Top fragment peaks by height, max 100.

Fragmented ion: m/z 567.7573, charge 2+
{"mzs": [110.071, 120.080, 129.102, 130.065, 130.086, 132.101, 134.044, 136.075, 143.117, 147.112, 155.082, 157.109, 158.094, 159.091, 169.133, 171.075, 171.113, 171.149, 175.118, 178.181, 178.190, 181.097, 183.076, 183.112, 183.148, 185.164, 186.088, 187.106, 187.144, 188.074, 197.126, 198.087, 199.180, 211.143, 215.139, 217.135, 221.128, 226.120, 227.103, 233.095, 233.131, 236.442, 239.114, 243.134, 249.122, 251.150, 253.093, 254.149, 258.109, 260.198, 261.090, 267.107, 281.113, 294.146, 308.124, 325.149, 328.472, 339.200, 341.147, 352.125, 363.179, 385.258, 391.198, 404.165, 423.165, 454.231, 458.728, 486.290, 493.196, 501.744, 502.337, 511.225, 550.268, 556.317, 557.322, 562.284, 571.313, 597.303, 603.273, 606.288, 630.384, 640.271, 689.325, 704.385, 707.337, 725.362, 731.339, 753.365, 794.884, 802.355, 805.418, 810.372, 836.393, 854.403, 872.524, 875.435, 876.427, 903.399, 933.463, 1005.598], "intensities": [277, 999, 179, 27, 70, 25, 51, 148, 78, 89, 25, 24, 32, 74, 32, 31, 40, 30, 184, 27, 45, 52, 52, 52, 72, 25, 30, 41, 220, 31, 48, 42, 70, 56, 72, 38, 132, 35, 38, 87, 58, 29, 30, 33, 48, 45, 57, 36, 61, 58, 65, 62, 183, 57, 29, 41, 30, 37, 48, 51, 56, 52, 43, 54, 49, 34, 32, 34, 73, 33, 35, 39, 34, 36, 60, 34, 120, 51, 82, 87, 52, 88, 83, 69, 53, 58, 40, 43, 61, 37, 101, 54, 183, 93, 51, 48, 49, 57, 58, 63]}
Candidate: FPEHELTFD
Confidence in the match: 0.70
Next best: something else (0.30)
Precursor neutral mass: 1133.500 Da
Ion assignments:
mz,ion
134.044,y1 +D
281.113,y2 +F
511.225,b4
640.271,b5 +E
854.403,b7 +LT
836.393,b7-H2O
217.135,a2
606.288,int. PEHEL
707.337,int. PEHELT
110.071,immonium H
120.080,immonium F

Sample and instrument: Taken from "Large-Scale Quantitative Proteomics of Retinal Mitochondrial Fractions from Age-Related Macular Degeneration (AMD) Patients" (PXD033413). The analysed material came from Homo sapiens. Sample details: material: retinal pigment epithelium, organelle-enriched fraction; clinical group: early AMD (Minnesota Grading System stage 2). Digestion: trypsin. Tandem mass spectra were obtained on Orbitrap Fusion Lumos.